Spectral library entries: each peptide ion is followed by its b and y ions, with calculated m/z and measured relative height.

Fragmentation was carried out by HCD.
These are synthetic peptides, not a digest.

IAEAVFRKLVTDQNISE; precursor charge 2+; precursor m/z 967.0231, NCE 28
148.060	14	y1
185.128	29	b2
235.092	21	y2
314.171	29	b3
385.208	29	b4
484.277	14	b5
590.278	14	y5
631.345	7	b6
672.388	14	b12(2+)
736.417	14	b13(2+)
787.446	21	b7
793.438	100	b14(2+)
810.441	14	y14(2+)
849.981	64	b15(2+)
893.497	36	b16(2+)
910.481	7	y16(2+)
915.541	29	b8
1028.625	36	b9
1127.693	57	b10
1228.741	21	b11
1302.701	14	y11
1343.768	36	b12
1449.770	7	y12
1471.827	7	b13

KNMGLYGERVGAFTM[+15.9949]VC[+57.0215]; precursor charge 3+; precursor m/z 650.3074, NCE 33
179.048	100	y1
243.145	2	b2
278.117	25	y2
374.186	2	b3
425.152	1	y3
431.207	1	b4
525.263	2	b9(2+)
544.291	6	b5
574.798	1	b10(2+)
603.308	2	b11(2+)
638.827	13	b12(2+)
707.354	2	b6
712.361	8	b13(2+)
762.885	10	b14(2+)
836.403	11	b15(2+)

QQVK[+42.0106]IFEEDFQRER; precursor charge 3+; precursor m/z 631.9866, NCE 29
175.119	9	y1
257.124	7	b2
356.193	15	b3
368.198	25	y5(2+)
425.712	9	y6(2+)
490.233	14	y7(2+)
526.298	2	b4
554.755	11	y8(2+)
588.321	2	y4
628.289	98	y9(2+)
684.831	100	y10(2+)
735.390	2	y5
769.884	79	y11(2+)
819.418	71	y12(2+)
883.447	9	y13(2+)

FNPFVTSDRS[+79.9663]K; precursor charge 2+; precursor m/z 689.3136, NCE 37
147.113	22	y1
262.119	100	b2
359.171	24	b3
470.212	16	y3
506.240	6	b4
558.758	12	y9(2+)
672.271	14	y5
706.356	7	b6
773.319	56	y6
793.388	13	b7
872.387	42	y7
1116.509	28	y9

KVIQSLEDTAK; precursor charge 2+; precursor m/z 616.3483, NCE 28
147.113	34	y1
218.150	18	y2
228.171	32	b2
319.198	41	y3
341.255	25	b3
434.225	18	y4
446.225	2	y8(2+)
469.313	7	b4
502.767	7	y9(2+)
507.777	4	b9(2+)
556.345	4	b5
563.267	14	y5
669.429	5	b6
676.351	14	y6
763.383	50	y7
798.472	5	b7
891.442	36	y8
913.499	16	b8
1004.526	100	y9
1014.547	7	b9
1085.584	12	b10
1103.594	39	y10

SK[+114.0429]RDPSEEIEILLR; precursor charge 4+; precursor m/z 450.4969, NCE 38
175.119	59	y1
201.147	5	y3(2+)
257.689	1	y4(2+)
288.203	59	y2
301.156	4	b4(2+)
349.683	3	b5(2+)
393.199	6	b6(2+)
401.287	100	y3
429.205	4	b10(3+)
457.720	20	b7(2+)
486.278	4	b3
514.371	76	y4
522.241	34	b8(2+)
578.783	5	b9(2+)
601.305	26	b4
643.305	2	b10(2+)
643.414	37	y5
698.358	5	b5
756.498	3	y6
785.390	8	b6
914.433	20	b7
1043.475	47	b8
1285.602	2	b10

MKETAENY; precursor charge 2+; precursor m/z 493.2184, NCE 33
182.081	100	y1
260.143	29	b2
281.139	2	b5(2+)
296.124	30	y2
345.660	4	b6(2+)
389.185	33	b3
490.233	17	b4
561.270	30	b5
690.313	32	b6
804.356	23	b7
854.389	18	y7